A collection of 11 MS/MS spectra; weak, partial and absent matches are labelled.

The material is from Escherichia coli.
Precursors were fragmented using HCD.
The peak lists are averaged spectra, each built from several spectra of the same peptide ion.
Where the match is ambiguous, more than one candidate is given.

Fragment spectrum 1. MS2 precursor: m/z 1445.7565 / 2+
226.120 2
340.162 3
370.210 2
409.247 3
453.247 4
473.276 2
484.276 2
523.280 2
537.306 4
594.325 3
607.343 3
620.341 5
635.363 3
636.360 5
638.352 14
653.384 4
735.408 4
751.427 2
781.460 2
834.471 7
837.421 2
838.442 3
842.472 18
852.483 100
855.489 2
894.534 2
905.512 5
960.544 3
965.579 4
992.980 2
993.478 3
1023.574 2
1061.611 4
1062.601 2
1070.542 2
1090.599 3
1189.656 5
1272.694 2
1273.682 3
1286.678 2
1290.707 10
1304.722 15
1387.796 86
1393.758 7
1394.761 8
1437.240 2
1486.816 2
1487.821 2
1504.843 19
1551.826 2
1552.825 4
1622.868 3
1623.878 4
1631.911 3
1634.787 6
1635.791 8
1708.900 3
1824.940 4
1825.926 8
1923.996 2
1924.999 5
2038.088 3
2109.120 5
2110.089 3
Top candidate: LQEGQNIALVSDAGTPLINDPGYHLVR
Estimated confidence: weak, 60%
Assignments: 1070.542 is y9; 1393.758 is y12 +PLI; 1551.826 is y14 +GT; 1622.868 is y15 +A; 1824.940 is y17 +SD; 1923.996 is y18 +V; 837.421 is b8-NH3; 1437.240 is prec-NH3^2+; 1394.761 is y12 M+1; 1552.825 is y14 M+1; 1623.878 is y15 M+1; 1825.926 is y17 M+1; 1924.999 is y18 M+1

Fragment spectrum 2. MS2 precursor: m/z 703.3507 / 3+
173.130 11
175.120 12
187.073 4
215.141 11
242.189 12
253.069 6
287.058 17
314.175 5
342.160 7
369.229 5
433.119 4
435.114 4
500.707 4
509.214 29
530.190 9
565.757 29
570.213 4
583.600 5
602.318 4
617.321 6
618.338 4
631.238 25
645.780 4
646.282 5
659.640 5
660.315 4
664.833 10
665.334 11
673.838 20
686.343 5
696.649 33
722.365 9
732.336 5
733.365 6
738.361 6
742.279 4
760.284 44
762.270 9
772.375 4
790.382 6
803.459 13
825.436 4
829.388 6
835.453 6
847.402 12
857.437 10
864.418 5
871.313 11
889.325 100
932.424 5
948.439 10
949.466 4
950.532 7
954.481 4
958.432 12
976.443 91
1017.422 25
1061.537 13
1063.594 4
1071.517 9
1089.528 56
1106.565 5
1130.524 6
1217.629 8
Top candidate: SLEEAKAHLQHMDGVMVGR
Estimated confidence: strong, 90%
Assignments: 175.120 is y1 +R; 618.338 is y6; 733.365 is y7 +D; 864.418 is y8 +M; 825.436 is y15^2+; 954.481 is y17^2+ +EE; 314.175 is y3-NH3; 847.402 is y8-NH3; 958.432 is b18-H2O^2+; 173.130 is a2

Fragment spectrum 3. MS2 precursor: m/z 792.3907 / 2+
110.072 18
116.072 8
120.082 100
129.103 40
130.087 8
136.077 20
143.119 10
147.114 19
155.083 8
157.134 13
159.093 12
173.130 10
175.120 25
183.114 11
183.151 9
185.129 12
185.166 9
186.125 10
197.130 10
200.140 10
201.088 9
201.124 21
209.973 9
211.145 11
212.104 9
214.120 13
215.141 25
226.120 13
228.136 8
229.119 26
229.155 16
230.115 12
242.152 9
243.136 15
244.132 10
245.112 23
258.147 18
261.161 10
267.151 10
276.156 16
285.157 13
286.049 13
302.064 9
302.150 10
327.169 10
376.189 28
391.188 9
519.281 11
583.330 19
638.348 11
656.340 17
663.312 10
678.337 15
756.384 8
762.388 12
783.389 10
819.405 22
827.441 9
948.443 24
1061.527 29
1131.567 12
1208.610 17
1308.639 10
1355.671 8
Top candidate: LDFFLEYHKDEK
Estimated confidence: very strong, 99%
Assignments: 147.114 is y1 +K; 276.156 is y2 +E; 391.188 is y3 +D; 519.281 is y4 +K; 656.340 is y5 +H; 819.405 is y6 +Y; 948.443 is y7 +E; 1061.527 is y8 +L; 1208.610 is y9 +F; 1355.671 is y10 +F; 678.337 is y10^2+; 229.119 is b2 +LD; 376.189 is b3 +F; 1308.639 is b10; 129.103 is y1-H2O; 130.087 is y1-NH3; 258.147 is y2-H2O; 201.124 is a2; 783.389 is prec-H2O^2+; 215.141 is int(LE-CO); 243.136 is int(LE); 244.132 is int(KD); 261.161 is int(FL); 110.072 is H immonium; 120.082 is F immonium; 136.077 is Y immonium

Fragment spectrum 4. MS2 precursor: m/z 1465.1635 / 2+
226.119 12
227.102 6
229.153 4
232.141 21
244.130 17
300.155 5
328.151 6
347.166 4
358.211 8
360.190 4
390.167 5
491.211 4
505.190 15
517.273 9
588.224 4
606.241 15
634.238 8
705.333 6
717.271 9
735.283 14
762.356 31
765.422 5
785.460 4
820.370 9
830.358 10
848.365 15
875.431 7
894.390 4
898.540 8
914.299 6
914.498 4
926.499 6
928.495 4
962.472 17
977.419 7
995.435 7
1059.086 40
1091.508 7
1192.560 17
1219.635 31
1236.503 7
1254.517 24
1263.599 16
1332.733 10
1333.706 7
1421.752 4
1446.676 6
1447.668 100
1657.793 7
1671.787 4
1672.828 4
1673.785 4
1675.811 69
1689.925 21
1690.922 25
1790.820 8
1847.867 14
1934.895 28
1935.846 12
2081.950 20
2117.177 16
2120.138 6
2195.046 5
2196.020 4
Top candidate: TPEYDELFSGDPIW[Oxidation]ATESIGGMGLDGR
Estimated confidence: strong, 95%
Assignments: 232.141 is y2 +GR; 347.166 is y3 +D; 517.273 is y5 +GL; 705.333 is y7 +GM; 762.356 is y8 +G; 875.431 is y9 +I; 962.472 is y10 +S; 1091.508 is y11 +E; 1192.560 is y12 +T; 1263.599 is y13 +A; 1675.811 is y16 +PIW[Oxidation]; 1790.820 is y17 +D; 1847.867 is y18 +G; 1934.895 is y19 +S; 2081.950 is y20 +F; 2195.046 is y21 +L; 328.151 is b3 +TPE; 491.211 is b4 +Y; 606.241 is b5 +D; 735.283 is b6 +E; 848.365 is b7 +L; 995.435 is b8 +F; 1254.517 is b11 +SGD; 1447.668 is y14-H2O; 1657.793 is y16-H2O; 588.224 is b5-H2O; 717.271 is b6-H2O; 830.358 is b7-H2O; 977.419 is b8-H2O; 1236.503 is b11-H2O; 300.155 is a3; 820.370 is a7; 227.102 is int(PE); 390.167 is int(PEY); 505.190 is int(PEYD); 634.238 is int(PEYDE); 2196.020 is y21 M+1

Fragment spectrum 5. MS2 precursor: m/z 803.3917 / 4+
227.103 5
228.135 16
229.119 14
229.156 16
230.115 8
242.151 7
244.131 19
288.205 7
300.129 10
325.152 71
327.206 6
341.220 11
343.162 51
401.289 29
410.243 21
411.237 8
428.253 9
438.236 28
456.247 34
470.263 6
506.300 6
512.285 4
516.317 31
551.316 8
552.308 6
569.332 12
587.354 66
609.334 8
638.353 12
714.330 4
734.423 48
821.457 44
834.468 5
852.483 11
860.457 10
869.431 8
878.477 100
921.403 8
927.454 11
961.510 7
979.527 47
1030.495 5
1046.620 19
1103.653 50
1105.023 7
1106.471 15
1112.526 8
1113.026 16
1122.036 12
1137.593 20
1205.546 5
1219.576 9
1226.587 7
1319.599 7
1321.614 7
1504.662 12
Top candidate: EVNLLGQ[Deamidated]NVNAWRGENYDGTTGSFADLLR
Estimated confidence: weak, 60%
Also possible: EVNLLGQN[Deamidated]VNAWRGENYDGTTGSFADLLR [very weak, 35%]
Assignments, assuming the first: 288.205 is y2 +LR; 401.289 is y3 +L; 516.317 is y4 +D; 587.354 is y5 +A; 734.423 is y6 +F; 821.457 is y7 +S; 878.477 is y8 +G; 979.527 is y9 +T; 1137.593 is y11 +GT; 1122.036 is y20^2+; 1321.614 is y24^2+; 229.119 is b2 +EV; 343.162 is b3 +N; 456.247 is b4 +L; 569.332 is b5 +L; 961.510 is y9-H2O; 927.454 is y17-H2O^2+; 1113.026 is y20-H2O^2+; 1219.576 is y22-H2O^2+; 325.152 is b3-H2O; 438.236 is b4-H2O; 551.316 is b5-H2O; 552.308 is b5-NH3; 428.253 is a4; 228.135 is int(NL); 327.206 is int(VNL); 341.220 is int(NLL)

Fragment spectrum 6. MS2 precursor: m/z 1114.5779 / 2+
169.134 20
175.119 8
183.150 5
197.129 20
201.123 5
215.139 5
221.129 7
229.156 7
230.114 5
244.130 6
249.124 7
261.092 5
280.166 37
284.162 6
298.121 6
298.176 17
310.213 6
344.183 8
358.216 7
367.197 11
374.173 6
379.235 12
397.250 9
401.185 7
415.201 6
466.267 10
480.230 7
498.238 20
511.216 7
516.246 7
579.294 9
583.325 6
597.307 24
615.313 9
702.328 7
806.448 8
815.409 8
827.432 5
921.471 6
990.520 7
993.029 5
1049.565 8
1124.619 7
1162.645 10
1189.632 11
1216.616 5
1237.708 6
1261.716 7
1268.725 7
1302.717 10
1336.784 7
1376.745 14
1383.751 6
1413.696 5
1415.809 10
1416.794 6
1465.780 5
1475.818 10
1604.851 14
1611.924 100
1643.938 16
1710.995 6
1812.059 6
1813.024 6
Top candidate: TFFDIEVDVLKDELELFR
Estimated confidence: very strong, 99%
Assignments: 175.119 is y1 +R; 806.448 is y6; 921.471 is y7 +D; 1049.565 is y8 +K; 1162.645 is y9 +L; 1261.716 is y10 +V; 1376.745 is y11 +D; 1475.818 is y12 +V; 1604.851 is y13 +E; 990.520 is y16^2+ +FDI; 249.124 is b2 +TF; 511.216 is b4 +FD; 221.129 is a2

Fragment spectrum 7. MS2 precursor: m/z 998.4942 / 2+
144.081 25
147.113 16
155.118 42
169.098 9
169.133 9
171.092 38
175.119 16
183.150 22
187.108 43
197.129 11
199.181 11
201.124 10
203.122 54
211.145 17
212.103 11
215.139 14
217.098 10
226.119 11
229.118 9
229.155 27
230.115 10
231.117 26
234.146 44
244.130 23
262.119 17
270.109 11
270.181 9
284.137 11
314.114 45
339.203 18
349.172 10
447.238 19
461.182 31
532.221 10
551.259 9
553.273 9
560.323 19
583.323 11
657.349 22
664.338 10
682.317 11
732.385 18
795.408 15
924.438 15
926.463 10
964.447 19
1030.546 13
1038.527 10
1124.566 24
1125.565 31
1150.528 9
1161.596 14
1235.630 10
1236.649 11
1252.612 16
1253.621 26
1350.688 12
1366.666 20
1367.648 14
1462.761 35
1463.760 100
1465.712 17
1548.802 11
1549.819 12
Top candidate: WD[Methyl]FAPLQSLELEAGYSR
Estimated confidence: strong, 90%
Assignments: 175.119 is y1 +R; 553.273 is y5; 682.317 is y6 +E; 795.408 is y7 +L; 924.438 is y8 +E; 1124.566 is y10 +SL; 1252.612 is y11 +Q; 1462.761 is y13 +PL; 1125.565 is y10 M+1

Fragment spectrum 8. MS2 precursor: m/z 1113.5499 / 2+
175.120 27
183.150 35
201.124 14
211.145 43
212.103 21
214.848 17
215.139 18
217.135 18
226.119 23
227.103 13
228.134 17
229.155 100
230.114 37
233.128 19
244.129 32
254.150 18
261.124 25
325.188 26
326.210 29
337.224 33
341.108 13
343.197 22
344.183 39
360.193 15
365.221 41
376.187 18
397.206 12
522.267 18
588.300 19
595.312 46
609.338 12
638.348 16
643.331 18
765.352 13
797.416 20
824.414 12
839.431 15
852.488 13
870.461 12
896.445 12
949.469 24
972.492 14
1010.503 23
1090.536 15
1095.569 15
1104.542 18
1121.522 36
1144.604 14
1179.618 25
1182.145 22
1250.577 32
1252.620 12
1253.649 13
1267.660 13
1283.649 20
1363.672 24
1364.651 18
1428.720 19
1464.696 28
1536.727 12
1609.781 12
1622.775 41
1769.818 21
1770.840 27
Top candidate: QTLLF[Deamidated]SATLEGDAIQDFAER
Estimated confidence: very strong, 99%
Assignments: 175.120 is y1 +R; 522.267 is y4 +FAE; 765.352 is y6 +QD; 949.469 is y8 +AI; 1121.522 is y10 +GD; 1250.577 is y11 +E; 1464.696 is y13 +TL; 1622.775 is y15 +SA; 1770.840 is y16 +F[Deamidated]; 230.114 is b2 +QT; 343.197 is b3 +L; 212.103 is b2-H2O; 325.188 is b3-H2O; 1144.604 is b11-H2O; 1104.542 is prec-H2O^2+; 344.183 is int(TLE)

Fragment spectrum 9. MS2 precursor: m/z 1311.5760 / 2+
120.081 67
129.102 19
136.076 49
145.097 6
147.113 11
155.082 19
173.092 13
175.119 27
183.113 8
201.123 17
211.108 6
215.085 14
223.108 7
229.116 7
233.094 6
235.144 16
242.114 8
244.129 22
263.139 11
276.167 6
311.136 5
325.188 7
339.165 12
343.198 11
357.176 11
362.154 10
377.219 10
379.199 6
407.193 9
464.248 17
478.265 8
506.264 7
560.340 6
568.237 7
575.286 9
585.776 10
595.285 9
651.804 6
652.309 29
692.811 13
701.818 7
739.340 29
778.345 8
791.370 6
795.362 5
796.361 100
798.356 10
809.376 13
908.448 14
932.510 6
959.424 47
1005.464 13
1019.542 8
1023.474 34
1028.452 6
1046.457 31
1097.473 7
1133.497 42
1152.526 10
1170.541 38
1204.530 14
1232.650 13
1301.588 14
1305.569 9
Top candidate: EVQVSHEVDFM[Oxidation]TASSYGSGMSTTR
Estimated confidence: very strong, 99%
Assignments: 175.119 is y1 +R; 276.167 is y2 +T; 377.219 is y3 +T; 464.248 is y4 +S; 595.285 is y5 +M; 652.309 is y6 +G; 739.340 is y7 +S; 796.361 is y8 +G; 959.424 is y9 +Y; 1046.457 is y10 +S; 1133.497 is y11 +S; 1204.530 is y12 +A; 1305.569 is y13 +T; 229.116 is b2 +EV; 357.176 is b3 +Q; 809.376 is b7; 908.448 is b8 +V; 1023.474 is b9 +D; 1170.541 is b10 +F; 778.345 is y8-H2O; 1028.452 is y10-H2O; 211.108 is b2-H2O; 339.165 is b3-H2O; 791.370 is b7-H2O; 1005.464 is b9-H2O; 1152.526 is b10-H2O; 201.123 is a2; 145.097 is int(TA-CO); 155.082 is int(TA-H2O); 173.092 is int(TA); 120.081 is F immonium; 136.076 is Y immonium

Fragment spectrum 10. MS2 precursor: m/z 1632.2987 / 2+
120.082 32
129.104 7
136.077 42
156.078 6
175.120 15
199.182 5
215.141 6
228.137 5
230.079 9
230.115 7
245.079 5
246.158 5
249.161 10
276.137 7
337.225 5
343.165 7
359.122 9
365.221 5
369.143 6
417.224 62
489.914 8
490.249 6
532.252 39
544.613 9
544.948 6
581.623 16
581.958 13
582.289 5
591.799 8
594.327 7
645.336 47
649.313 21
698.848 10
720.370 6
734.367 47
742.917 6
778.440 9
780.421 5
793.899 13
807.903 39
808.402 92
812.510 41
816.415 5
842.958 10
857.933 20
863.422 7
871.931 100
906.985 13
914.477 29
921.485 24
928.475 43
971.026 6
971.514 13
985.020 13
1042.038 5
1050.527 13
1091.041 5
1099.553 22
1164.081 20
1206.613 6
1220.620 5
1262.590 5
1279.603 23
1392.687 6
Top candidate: RFPLHEM[Oxidation]RDDVAFQIINDELYLDGNAR
Estimated confidence: strong, 90%
Assignments: 175.120 is y1 +R; 246.158 is y2 +A; 417.224 is y4 +GN; 532.252 is y5 +D; 645.336 is y6 +L; 808.402 is y7 +Y; 921.485 is y8 +L; 1050.527 is y9 +E; 1279.603 is y11 +ND; 1392.687 is y12 +I; 1091.041 is y19^2+; 780.421 is b6; 343.165 is int(IND); 359.122 is int(NDE); 120.082 is F immonium; 136.077 is Y immonium

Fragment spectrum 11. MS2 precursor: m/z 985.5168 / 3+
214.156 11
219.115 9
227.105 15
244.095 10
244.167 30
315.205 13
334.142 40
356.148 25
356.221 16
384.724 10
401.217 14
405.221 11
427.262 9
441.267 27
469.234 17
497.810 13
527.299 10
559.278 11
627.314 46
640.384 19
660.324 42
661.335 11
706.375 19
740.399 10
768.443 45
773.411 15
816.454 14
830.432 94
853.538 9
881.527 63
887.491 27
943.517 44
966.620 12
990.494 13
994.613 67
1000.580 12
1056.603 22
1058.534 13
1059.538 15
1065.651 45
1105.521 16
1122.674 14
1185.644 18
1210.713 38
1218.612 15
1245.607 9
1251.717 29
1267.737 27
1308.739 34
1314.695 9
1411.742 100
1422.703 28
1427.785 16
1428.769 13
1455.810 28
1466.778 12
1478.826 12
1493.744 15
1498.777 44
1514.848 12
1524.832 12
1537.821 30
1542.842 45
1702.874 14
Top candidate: RQELLQLIAGEGF[Deamidated]SPEELLGITEDAPK
Estimated confidence: very strong, 99%
Assignments: 244.167 is y2 +PK; 315.205 is y3 +A; 559.278 is y5 +ED; 660.324 is y6 +T; 773.411 is y7 +I; 830.432 is y8 +G; 943.517 is y9 +L; 1056.603 is y10 +L; 1185.644 is y11 +E; 1314.695 is y12 +E; 1411.742 is y13 +P; 706.375 is y13^2+; 1498.777 is y14 +S; 527.299 is b4; 640.384 is b5 +L; 768.443 is b6 +Q; 384.724 is b6^2+; 881.527 is b7 +L; 441.267 is b7^2+; 994.613 is b8 +I; 497.810 is b8^2+; 1065.651 is b9 +A; 1122.674 is b10 +G; 1251.717 is b11 +E; 1308.739 is b12 +G; 853.538 is a7; 966.620 is a8; 227.105 is int(PE); 244.095 is int(GEG); 356.148 is int(PEE); 356.221 is int(ELL); 469.234 is int(PEEL); 661.335 is y6 M+1